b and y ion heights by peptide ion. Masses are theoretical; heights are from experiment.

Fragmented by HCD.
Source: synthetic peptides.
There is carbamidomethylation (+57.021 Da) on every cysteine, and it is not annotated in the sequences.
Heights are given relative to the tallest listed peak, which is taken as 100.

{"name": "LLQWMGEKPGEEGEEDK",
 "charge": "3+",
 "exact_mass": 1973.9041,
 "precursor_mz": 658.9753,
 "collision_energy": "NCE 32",
 "mz": [147.113, 227.175, 262.140, 355.234, 391.182, 495.207, 520.225, 541.313, 559.254, 577.246, 652.286, 672.354, 706.289, 717.806, 810.846, 874.875, 892.353, 931.417, 989.406, 1117.501, 1303.565, 1434.605],
 "intensity": [28, 32, 22, 23, 10, 17, 5, 3, 19, 17, 43, 3, 11, 50, 46, 9, 13, 6, 100, 11, 15, 7],
 "ann": ["y1+", "b2+", "y2+", "b3+", "y3+", "y9++", "y4+", "b4+", "y10++", "y5+", "y12++", "b5+", "y6+", "y13++", "y14++", "y15++", "y8+", "y16++", "y9+", "y10+", "y12+", "y13+"]}

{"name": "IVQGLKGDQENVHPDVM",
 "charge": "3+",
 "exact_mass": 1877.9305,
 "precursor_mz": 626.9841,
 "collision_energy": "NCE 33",
 "mz": [150.058, 213.160, 249.127, 341.218, 398.240, 461.206, 511.324, 598.265, 684.814, 769.867, 811.377, 815.913, 833.896, 865.447, 883.431, 1068.478, 1240.526, 1368.621],
 "intensity": [54, 60, 21, 12, 11, 100, 4, 23, 15, 29, 8, 19, 22, 12, 21, 6, 25, 10],
 "ann": ["y1+", "b2+", "y2+", "b3+", "b4+", "y4+", "b5+", "y5+", "y12++", "y14++", "y7+", "b15++", "y15++", "b16++", "y16++", "y9+", "y11+", "y12+"]}

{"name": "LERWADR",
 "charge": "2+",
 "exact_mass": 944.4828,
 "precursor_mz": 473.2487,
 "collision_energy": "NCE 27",
 "mz": [175.119, 243.134, 290.146, 352.185, 361.183, 386.193, 399.235, 416.707, 547.262, 585.314, 656.352, 703.363, 771.378, 832.406],
 "intensity": [100, 8, 3, 45, 6, 1, 11, 3, 22, 1, 5, 2, 97, 1],
 "ann": ["y1+", "b2+", "y2+", "y5++", "y3+", "b6++", "b3+", "y6++", "y4+", "b4+", "b5+", "y5+", "b6+", "y6+"]}

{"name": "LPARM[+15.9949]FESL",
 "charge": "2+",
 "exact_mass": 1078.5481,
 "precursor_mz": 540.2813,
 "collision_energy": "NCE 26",
 "mz": [132.102, 211.144, 219.134, 282.181, 348.177, 366.697, 431.218, 438.282, 474.734, 483.739, 585.318, 732.386, 798.381, 861.429, 869.419, 948.461, 966.471],
 "intensity": [11, 5, 38, 1, 2, 3, 27, 2, 39, 100, 3, 7, 4, 34, 16, 15, 25],
 "ann": ["y1+", "b2+", "y2+", "b3+", "y3+", "b6++", "b7++", "b4+", "b8++", "y8++", "b5+", "b6+", "y6+", "b7+", "y7+", "b8+", "y8+"]}

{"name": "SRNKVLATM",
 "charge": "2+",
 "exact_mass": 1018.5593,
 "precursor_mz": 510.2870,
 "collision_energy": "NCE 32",
 "mz": [150.058, 244.140, 251.106, 293.177, 322.143, 349.719, 358.183, 385.238, 435.227, 435.761, 486.278, 585.347, 698.431, 769.468, 870.516],
 "intensity": [58, 6, 100, 9, 7, 12, 6, 17, 3, 25, 26, 42, 55, 70, 6],
 "ann": ["y1+", "b2+", "y2+", "b5++", "y3+", "b6++", "b3+", "b7++", "y4+", "b8++", "b4+", "b5+", "b6+", "b7+", "b8+"]}

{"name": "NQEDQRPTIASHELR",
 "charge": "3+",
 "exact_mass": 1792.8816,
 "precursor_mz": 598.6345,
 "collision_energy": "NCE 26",
 "mz": [175.119, 243.109, 277.656, 288.203, 321.172, 356.690, 372.151, 417.246, 485.223, 487.178, 512.283, 541.765, 554.305, 577.283, 641.337, 654.363, 689.329, 711.876, 712.374, 753.850, 771.338, 776.397, 840.427, 1023.558, 1082.522],
 "intensity": [2, 22, 2, 7, 3, 4, 4, 2, 3, 2, 4, 2, 4, 2, 7, 29, 2, 26, 27, 3, 2, 100, 6, 3, 3],
 "ann": ["y1+", "b2+", "y4++", "y2+", "y5++", "y6++", "b3+", "y3+", "b8++", "b4+", "y9++", "b9++", "y4+", "b10++", "y5+", "y11++", "b12++", "y12++", "y6+", "b13++", "b6+", "y13++", "y14++", "y9+", "b9+"]}

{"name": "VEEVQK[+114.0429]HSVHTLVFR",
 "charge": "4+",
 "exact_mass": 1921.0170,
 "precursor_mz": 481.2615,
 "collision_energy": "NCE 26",
 "mz": [175.119, 229.118, 358.161, 386.727, 421.256, 457.229, 479.777, 489.272, 522.295, 534.340, 548.307, 565.309, 608.323, 635.388, 644.326, 669.375, 733.405, 751.392, 772.446, 782.939],
 "intensity": [5, 27, 4, 6, 12, 4, 5, 4, 22, 6, 11, 94, 100, 9, 6, 8, 9, 4, 4, 5],
 "ann": ["y1+", "b2+", "b3+", "y6++", "y3+", "b4+", "y8++", "y11+++", "y12+++", "y4+", "y9++", "y13+++", "y14+++", "y5+", "b10++", "y10++", "y11++", "b12++", "y6+", "y12++"]}

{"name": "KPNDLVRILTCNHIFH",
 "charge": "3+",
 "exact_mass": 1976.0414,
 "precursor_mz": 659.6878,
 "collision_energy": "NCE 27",
 "mz": [156.077, 226.155, 303.145, 416.229, 455.225, 553.288, 712.888, 761.919, 781.417, 819.433, 837.959, 876.454, 911.493, 924.981],
 "intensity": [100, 7, 62, 7, 3, 3, 7, 10, 48, 3, 45, 14, 55, 48],
 "ann": ["y1+", "b2+", "y2+", "y3+", "b4+", "y4+", "b12++", "y12++", "b13++", "y13++", "b14++", "y14++", "b15++", "y15++"]}

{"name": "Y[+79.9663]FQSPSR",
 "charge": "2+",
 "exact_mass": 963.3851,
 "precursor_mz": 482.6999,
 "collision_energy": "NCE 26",
 "mz": [175.119, 262.151, 287.651, 359.204, 361.185, 391.105, 446.236, 519.164, 574.294, 606.196, 721.363],
 "intensity": [5, 3, 2, 51, 6, 26, 100, 19, 66, 6, 7],
 "ann": ["y1+", "y2+", "y5++", "y3+", "y6++", "b2+", "y4+", "b3+", "y5+", "b4+", "y6+"]}

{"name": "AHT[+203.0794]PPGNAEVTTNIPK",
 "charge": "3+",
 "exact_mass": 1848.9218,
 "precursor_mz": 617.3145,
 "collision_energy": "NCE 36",
 "mz": [147.113, 209.103, 244.166, 357.250, 471.293, 620.830, 669.357, 673.388, 772.456, 901.499, 1240.653, 1337.706],
 "intensity": [17, 100, 99, 5, 3, 15, 65, 21, 19, 5, 10, 39],
 "ann": ["y1+", "b2+", "y2+", "y3+", "y4+", "y12++", "y13++", "y6+", "y7+", "y8+", "y12+", "y13+"]}

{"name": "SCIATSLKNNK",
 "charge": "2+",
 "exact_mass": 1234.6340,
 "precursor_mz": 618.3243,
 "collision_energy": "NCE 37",
 "mz": [147.113, 248.070, 261.156, 361.154, 375.199, 402.732, 432.191, 438.251, 494.793, 503.294, 574.808, 616.378, 703.410, 804.457, 875.495, 988.579],
 "intensity": [4, 100, 5, 17, 20, 2, 3, 2, 2, 17, 1, 9, 15, 22, 34, 14],
 "ann": ["y1+", "b2+", "y2+", "b3+", "y3+", "y7++", "b4+", "y8++", "y9++", "y4+", "y10++", "y5+", "y6+", "y7+", "y8+", "y9+"]}

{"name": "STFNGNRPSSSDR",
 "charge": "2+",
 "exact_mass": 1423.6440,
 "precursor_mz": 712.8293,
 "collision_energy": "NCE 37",
 "mz": [175.119, 189.087, 290.146, 324.651, 336.155, 377.178, 402.702, 464.210, 488.234, 545.255, 551.242, 618.789, 648.295, 669.313, 777.364, 1048.481, 1135.513, 1250.540],
 "intensity": [100, 18, 6, 3, 3, 3, 5, 7, 8, 3, 8, 5, 73, 3, 14, 3, 3, 48],
 "ann": ["y1+", "b2+", "y2+", "y6++", "b3+", "y3+", "y7++", "y4+", "y9++", "y10++", "y5+", "y11++", "y6+", "y12++", "b7+", "b10+", "b11+", "b12+"]}

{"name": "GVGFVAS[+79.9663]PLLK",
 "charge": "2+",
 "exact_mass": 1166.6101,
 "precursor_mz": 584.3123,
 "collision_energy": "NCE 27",
 "mz": [147.113, 157.097, 214.119, 260.197, 361.187, 404.222, 460.255, 470.334, 477.757, 555.802, 637.332, 708.369, 807.438, 954.506, 1011.527],
 "intensity": [28, 29, 30, 10, 17, 10, 10, 26, 8, 15, 16, 60, 100, 35, 69],
 "ann": ["y1+", "b2+", "b3+", "y2+", "b4+", "y7++", "b5+", "y4+", "y8++", "y10++", "y5+", "y6+", "y7+", "y8+", "y9+"]}

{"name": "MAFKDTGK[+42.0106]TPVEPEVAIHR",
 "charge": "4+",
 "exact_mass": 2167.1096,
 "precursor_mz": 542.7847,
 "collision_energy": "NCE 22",
 "mz": [175.119, 203.085, 248.653, 298.187, 312.178, 382.880, 411.235, 416.563, 425.262, 461.229, 473.265, 475.756, 496.299, 511.752, 525.257, 573.817, 595.367, 606.995, 624.341, 656.018, 665.340, 674.334, 679.697, 751.344, 787.382, 821.463, 921.450, 950.505, 1022.498],
 "intensity": [4, 14, 4, 5, 2, 31, 28, 10, 5, 21, 1, 2, 9, 31, 2, 100, 4, 5, 30, 45, 2, 7, 33, 2, 2, 18, 8, 5, 11],
 "ann": ["y1+", "b2+", "y4++", "y5++", "y2+", "y10+++", "y7++", "y11+++", "y3+", "b8++", "y12+++", "y8++", "y4+", "b9++", "b14+++", "y10++", "y5+", "y16+++", "y11++", "y17+++", "b18+++", "b12++", "y18+++", "b7+", "b14++", "y7+", "b8+", "y8+", "b9+"]}